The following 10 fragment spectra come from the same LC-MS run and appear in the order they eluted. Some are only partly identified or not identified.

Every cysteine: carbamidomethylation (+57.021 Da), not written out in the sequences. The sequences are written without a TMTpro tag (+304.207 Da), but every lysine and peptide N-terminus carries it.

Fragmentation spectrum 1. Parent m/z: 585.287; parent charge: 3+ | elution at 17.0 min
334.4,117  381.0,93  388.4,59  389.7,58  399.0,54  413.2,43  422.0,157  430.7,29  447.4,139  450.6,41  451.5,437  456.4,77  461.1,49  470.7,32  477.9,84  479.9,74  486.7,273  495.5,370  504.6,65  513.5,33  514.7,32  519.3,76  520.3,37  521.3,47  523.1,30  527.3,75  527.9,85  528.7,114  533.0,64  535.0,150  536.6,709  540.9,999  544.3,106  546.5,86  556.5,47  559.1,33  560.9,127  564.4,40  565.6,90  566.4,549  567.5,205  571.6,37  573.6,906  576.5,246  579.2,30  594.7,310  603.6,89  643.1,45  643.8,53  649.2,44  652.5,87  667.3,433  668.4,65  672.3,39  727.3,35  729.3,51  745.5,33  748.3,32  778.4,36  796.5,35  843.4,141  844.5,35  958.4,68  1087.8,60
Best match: SS[Phospho]LGNDETDK
Certainty: 50%
Other candidates: S[Phospho]SLGNDETDK (confidence 45%)
Localization is not certain.
Fragment annotation for the first candidate:
566.4	y2+
451.5	y1+
667.3	y3+
495.5	b7-H3PO4++
594.7	b8++
567.5	y2+ isotope
843.4	b5+
447.4	y5-H2O++
334.4	y3++
544.3	b7++
603.6	b9-H3PO4++
652.5	b9++
456.4	y5++
479.9	b6++
958.4	b6+
668.4	y3+ isotope
729.3	b4+
672.3	b3+
796.5	y4+
844.5	b5+ isotope
559.1	b2+
513.5	y6++
745.5	b5-H3PO4+
430.7	b6-H3PO4++

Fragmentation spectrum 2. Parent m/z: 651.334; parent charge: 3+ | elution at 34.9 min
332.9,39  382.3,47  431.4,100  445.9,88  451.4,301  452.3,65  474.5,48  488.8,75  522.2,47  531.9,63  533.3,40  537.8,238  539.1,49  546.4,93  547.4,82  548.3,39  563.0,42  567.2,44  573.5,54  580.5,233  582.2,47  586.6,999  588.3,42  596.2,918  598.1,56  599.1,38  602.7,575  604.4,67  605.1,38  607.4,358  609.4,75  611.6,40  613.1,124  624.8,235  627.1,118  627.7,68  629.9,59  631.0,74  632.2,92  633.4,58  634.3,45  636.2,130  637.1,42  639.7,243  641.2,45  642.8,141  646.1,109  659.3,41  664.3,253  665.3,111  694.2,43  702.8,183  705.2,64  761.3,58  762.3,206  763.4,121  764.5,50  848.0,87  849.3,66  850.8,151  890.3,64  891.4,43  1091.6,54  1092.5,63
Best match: IEVDESNVGSS[Phospho]K
Certainty: 75%
Other candidates: IEVDESNVGS[Phospho]SK (confidence 20%)
Localization is not certain.
Fragment annotation for the first candidate:
586.6	b8-H2O++
596.2	y8++ or b8++
607.4	y3-H3PO4+
451.4	y1+
664.3	y4-H3PO4+
624.8	b9++
762.3	y4+
665.3	y4-H3PO4+ isotope
431.4	y5++
546.4	b7++
445.9	b5++
452.3	y1+ isotope
705.2	y3+
890.3	b5+
531.9	y7++
761.3	b4+
1091.6	b7+
891.4	b5+ isotope

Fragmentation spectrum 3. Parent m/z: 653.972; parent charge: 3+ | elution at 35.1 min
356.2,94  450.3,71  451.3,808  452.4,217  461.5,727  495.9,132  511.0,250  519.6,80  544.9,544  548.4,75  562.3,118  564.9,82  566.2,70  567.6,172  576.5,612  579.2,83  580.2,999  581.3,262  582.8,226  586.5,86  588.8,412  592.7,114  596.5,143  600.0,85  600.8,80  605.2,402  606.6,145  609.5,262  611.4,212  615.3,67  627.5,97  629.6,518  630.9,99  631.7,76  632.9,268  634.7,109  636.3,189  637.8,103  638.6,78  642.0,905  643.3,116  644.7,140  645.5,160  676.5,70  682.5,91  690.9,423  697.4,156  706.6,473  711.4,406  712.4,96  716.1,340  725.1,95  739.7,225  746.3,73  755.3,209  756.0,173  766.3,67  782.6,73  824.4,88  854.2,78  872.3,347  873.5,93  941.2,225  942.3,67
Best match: SS[Phospho]PSES[Phospho]PLMEK
Certainty: 80%
Other candidates: S[Phospho]SPSES[Phospho]PLMEK (confidence 15%)
Localization is not certain.
Fragment annotation for the first candidate:
580.2	y2+
642.0	b9-H3PO4++
451.3	y1+
461.5	y5++
576.5	b8-H3PO4++
544.9	y6++
706.6	b10-H3PO4++
690.9	b9++
711.4	y3+
872.3	b5+
609.5	y7++
581.3	y2+ isotope
452.4	y1+ isotope
755.3	b10++
495.9	y6-H3PO4++
562.3	y2-H2O+
712.4	y3+ isotope
824.4	y4+
854.2	b5-H2O+
746.3	b10-H2O++

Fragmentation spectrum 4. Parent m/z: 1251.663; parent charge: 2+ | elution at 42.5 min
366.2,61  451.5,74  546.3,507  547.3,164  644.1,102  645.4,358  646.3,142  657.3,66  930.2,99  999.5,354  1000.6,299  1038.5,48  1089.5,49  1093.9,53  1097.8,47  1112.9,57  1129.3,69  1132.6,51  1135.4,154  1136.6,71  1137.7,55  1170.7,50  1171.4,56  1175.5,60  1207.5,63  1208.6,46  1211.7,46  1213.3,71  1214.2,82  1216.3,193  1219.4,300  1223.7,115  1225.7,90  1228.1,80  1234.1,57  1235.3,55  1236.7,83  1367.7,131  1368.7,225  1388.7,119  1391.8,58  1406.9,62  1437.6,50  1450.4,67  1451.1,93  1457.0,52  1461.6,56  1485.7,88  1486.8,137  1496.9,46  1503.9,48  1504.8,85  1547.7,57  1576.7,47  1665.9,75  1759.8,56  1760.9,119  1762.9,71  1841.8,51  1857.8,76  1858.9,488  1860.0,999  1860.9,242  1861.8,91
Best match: SAT[Phospho]PPPAEPASLPQEPPK
Certainty: 55%
Other candidates: S[Phospho]ATPPPAEPASLPQEPPK (confidence 35%)
Localization is not certain.
Fragment annotation for the first candidate:
546.3	b3-H3PO4+
1858.9	y15+
645.4	y3+
999.5	y6+
547.3	b3-H3PO4+ isotope
1135.4	b8+
646.3	y3+ isotope
1367.7	y10+
644.1	b3+
930.2	y15++
1485.7	b12-H2O+
1857.8	b15+
1136.6	b8+ isotope
1759.8	b15-H3PO4+
1841.8	y15-NH3+

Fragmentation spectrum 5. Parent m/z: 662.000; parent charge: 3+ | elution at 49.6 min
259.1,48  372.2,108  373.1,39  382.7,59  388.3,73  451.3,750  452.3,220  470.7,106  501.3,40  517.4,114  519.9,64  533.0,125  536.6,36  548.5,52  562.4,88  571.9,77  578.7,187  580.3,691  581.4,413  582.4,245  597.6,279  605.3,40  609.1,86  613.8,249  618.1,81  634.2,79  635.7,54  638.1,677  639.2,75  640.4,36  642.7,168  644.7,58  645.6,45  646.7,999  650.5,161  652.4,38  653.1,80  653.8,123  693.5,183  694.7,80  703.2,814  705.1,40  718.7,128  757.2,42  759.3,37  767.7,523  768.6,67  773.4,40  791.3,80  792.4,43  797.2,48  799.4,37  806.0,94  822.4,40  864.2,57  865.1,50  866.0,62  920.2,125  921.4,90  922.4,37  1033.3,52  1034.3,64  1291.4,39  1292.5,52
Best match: S[Phospho]M[Oxidation]TAELEELEK
Certainty: 60%
Other candidates: SM[Oxidation]T[Phospho]AELEELEK (confidence 40%)
Localization is not certain.
Fragment annotation for the first candidate:
646.7	b8++
703.2	b9++
451.3	y1+
580.3	y2+
767.7	b10++
597.6	y7++ or b8-H3PO4++
452.3	y1+ isotope
693.5	y3+
718.7	b10-H3PO4++
533.0	y6++ or b7-H3PO4++
920.2	b5+
653.8	b9-H3PO4++
517.4	b6++
921.4	b5+ isotope
562.4	y2-H2O+
791.3	b4+
694.7	y3+ isotope
1033.3	b6+
792.4	b4+ isotope
757.2	y10++
773.4	b4-H2O+
1291.4	b8+

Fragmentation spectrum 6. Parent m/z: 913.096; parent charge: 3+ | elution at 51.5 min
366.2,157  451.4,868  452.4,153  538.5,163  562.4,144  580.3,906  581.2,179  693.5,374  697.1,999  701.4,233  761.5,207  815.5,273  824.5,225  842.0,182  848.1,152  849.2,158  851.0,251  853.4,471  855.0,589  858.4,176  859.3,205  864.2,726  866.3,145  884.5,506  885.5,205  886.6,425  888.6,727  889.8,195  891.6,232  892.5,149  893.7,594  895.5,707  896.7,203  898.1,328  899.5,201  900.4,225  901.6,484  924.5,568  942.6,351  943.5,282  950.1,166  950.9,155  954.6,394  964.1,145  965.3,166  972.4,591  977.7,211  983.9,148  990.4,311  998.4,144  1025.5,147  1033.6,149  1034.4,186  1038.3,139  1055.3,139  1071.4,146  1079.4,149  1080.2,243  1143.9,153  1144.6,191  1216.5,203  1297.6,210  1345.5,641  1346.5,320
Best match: GESS[Phospho]ASSPEEPEEIACLEK
Certainty: 40%
Other candidates: GES[Phospho]SASSPEEPEEIACLEK (confidence 40%); GESSASS[Phospho]PEEPEEIACLEK (confidence 10%); GESSAS[Phospho]SPEEPEEIACLEK (confidence 10%)
Localization is not certain.
Fragment annotation for the first candidate:
697.1	y9++
580.3	y2+
451.4	y1+
1345.5	b10+
972.4	b7-H2O+
924.5	y5+
853.4	y4+
693.5	y3+
1346.5	b10+ isotope
990.4	b7+
851.0	b13++
761.5	y10++
1216.5	b9+
842.0	b13-H2O++
581.2	y2+ isotope
858.4	b14-H3PO4++
1143.9	b18++
452.4	y1+ isotope
1079.4	b17++
562.4	y2-H2O+

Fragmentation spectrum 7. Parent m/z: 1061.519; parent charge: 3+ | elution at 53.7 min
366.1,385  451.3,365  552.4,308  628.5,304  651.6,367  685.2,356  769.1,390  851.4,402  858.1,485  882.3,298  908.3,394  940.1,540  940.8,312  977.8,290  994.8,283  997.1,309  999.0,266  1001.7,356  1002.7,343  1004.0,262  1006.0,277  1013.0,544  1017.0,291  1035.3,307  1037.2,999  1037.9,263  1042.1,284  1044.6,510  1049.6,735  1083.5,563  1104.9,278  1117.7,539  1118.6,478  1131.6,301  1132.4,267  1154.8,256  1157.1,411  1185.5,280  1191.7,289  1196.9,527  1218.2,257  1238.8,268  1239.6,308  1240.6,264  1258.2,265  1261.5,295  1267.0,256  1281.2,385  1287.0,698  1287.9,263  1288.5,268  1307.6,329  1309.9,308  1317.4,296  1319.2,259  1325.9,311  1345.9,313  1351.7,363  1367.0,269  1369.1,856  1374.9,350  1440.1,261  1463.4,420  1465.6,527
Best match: MPETNQLHLPNPSSQADS[Phospho]PSSEK
Certainty: 95%
Fragment annotation:
1083.5	b17++
1117.7	b18-H3PO4++
1465.6	b10+
851.4	y5+
908.3	y14++
451.3	y1+
1351.7	b9-NH3+
1325.9	y21++
628.5	b8++
882.3	b13++
1261.5	y20++
1017.0	b16-NH3++ or b16-H2O++
1367.0	b22++

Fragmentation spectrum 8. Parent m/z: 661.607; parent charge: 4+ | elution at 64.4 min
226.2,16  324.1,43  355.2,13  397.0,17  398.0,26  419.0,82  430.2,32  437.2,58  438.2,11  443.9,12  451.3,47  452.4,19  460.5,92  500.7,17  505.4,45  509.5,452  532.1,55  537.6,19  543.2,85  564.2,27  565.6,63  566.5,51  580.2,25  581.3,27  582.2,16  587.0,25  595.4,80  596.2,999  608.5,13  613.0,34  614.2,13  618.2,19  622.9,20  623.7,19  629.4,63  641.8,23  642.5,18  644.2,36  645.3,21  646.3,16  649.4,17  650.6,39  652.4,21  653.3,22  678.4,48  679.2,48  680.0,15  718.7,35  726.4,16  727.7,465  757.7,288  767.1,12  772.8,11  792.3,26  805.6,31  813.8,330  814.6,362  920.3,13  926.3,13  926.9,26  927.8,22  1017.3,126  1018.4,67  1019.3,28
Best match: KVPEQPPELPQLDS[Phospho]QHL
Certainty: 99%
Fragment annotation:
596.2	b5++
727.7	y12++
509.5	y8++
813.8	b9++
757.7	b8++
1017.3	y8+
460.5	y8-H3PO4++ or y7++
419.0	b2++
1018.4	y8+ isotope
678.4	y12-H3PO4++
564.2	y4+
792.3	y6+

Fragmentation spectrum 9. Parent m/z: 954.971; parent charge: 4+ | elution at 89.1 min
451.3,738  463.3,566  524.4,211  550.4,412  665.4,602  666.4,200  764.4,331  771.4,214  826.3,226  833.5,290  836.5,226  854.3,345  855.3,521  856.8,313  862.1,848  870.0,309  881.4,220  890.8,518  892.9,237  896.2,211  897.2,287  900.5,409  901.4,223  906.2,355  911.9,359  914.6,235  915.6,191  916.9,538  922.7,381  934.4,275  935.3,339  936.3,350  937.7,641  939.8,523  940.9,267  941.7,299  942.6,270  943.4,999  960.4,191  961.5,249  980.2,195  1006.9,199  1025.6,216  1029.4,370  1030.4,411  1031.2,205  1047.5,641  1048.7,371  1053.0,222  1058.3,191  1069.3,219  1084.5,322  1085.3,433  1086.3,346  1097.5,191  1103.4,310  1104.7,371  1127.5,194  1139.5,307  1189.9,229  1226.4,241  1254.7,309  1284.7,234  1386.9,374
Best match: SAPPAGDEPLAETESESEAELAGFS[Phospho]PVVDVK
Certainty: 40%
Other candidates: SAPPAGDEPLAETES[Phospho]ESEAELAGFSPVVDVK (confidence 25%); SAPPAGDEPLAET[Phospho]ESESEAELAGFSPVVDVK (confidence 20%); SAPPAGDEPLAETESES[Phospho]EAELAGFSPVVDVK (confidence 15%)
Localization is not certain.
Fragment annotation for the first candidate:
943.4	b16++
451.3	y1+
665.4	y3+
463.3	b2+
550.4	y2+
900.5	b7+
1029.4	b8+
764.4	y4+
870.0	b15-H2O++
1139.5	y18++
1189.9	y19++
901.4	b7+ isotope
1025.6	y17-H3PO4++
666.4	y3+ isotope

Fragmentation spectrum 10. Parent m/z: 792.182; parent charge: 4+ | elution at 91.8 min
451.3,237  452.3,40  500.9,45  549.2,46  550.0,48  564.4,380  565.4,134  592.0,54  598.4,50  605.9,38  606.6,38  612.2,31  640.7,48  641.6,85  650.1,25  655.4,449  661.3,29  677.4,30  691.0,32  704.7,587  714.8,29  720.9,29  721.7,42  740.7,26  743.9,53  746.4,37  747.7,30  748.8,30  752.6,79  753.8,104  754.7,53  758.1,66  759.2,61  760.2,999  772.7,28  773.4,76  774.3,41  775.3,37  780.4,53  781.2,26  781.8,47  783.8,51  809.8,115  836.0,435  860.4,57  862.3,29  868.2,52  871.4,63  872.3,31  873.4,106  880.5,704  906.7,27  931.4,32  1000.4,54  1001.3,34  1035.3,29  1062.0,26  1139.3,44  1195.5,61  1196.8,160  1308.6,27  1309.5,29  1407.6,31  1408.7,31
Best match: GIEGAQAS[Phospho]PLVPGAGEIINTDNIIK
Certainty: 90%
Fragment annotation:
880.5	y14++
564.4	y2+
451.3	y1+
565.4	y2+ isotope
1195.5	b9+
860.4	b6+
452.3	y1+ isotope
931.4	b7+
1407.6	b11+
1408.7	b11+ isotope
677.4	y3+
661.3	b4+
906.7	y5+
1308.6	b10+

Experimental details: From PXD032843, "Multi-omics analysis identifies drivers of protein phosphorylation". In terms of species, the sample is from Mus musculus. Recorded for this sample: strain: Collaborative Cross strains (mixed in multiplex); material: kidney; treatment: fasted 6 hours; extract: Fe-NTA phosphopeptide enrichment; multiplexed samples: male and female mice of 58 Collaborative Cross strains plus pooled reference. Digest: Lys-C. For these spectra the fragmentation method was CID. Low-resolution MS/MS; allow 0.5 m/z on fragment masses.